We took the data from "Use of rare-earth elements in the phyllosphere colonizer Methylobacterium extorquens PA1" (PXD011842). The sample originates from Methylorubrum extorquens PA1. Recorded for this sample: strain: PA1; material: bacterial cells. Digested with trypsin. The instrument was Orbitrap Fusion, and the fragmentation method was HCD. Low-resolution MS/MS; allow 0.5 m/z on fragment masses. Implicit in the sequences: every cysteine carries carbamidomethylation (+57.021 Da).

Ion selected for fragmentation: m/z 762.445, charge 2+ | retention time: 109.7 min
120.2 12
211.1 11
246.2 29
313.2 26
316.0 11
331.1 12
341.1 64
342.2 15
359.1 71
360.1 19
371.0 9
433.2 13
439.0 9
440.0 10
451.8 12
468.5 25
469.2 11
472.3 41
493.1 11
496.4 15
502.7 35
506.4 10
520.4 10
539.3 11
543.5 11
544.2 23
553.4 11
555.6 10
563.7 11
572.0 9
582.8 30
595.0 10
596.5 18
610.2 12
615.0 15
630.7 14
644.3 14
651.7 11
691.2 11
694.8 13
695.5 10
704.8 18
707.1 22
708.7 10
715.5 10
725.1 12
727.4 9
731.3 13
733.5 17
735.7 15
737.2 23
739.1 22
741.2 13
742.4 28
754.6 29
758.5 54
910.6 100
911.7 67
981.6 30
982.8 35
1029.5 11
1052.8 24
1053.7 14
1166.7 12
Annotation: -
Top hit: unknown
Neutral mass: 1522.875 Da